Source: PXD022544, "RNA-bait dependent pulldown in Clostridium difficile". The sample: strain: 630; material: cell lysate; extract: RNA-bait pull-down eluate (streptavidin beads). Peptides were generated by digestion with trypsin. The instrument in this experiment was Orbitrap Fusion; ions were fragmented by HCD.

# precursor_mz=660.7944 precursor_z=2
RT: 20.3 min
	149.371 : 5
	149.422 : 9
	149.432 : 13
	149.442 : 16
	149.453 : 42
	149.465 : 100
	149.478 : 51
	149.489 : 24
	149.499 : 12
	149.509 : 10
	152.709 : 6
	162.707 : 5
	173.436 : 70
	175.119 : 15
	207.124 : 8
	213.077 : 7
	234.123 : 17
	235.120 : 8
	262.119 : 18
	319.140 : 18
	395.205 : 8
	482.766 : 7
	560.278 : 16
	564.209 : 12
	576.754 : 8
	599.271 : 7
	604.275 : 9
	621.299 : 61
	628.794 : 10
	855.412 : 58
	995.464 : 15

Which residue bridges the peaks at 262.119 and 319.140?
Between the peaks lies a gap of 57.021, matching glycine (G), for which the residue mass is 57.021.

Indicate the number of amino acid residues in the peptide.
Number of residues: 11.

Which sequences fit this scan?
NFGM[Oxidation]PHPEGYR - 0.99

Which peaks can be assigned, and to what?
y1 175.119; y3 395.205; y5 621.299; y7 855.412; b2 262.119; b3 319.140; y5-NH3 604.275; y9-CH4SO 995.464; a2 234.123; prec-CH4SO 2+ 628.794